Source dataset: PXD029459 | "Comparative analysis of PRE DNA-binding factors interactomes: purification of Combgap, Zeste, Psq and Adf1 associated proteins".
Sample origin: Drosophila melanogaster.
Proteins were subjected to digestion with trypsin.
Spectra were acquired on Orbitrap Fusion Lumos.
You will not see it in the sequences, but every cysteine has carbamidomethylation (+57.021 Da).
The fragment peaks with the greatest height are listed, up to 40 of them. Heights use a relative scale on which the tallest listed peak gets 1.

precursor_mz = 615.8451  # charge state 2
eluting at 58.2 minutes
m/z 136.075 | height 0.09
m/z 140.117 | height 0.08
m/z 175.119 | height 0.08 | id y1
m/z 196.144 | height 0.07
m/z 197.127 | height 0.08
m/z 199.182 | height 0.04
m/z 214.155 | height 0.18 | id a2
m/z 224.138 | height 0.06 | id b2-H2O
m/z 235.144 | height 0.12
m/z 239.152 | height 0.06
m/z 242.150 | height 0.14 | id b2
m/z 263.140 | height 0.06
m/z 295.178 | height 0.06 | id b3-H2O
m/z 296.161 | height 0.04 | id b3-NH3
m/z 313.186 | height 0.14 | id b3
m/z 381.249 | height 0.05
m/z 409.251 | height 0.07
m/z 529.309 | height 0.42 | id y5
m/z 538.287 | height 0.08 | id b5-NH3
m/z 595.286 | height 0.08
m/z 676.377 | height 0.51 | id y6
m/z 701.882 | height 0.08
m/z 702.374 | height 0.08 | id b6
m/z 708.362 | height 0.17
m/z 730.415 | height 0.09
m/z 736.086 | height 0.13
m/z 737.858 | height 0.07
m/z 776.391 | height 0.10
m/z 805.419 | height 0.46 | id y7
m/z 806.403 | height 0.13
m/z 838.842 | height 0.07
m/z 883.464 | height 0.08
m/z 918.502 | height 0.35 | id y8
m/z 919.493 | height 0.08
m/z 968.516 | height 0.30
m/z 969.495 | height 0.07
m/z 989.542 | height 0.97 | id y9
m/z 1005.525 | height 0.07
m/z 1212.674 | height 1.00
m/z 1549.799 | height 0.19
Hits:
1) QLALEFPGSLR, secure
Mods: none | Theoretical neutral mass: 1229.6768 Da | Explained intensity: 51% | Backbone bonds with an ion: 6 of 10 | Source protein: ER membrane protein complex subunit 2 (EMC2B, Q9VEQ2)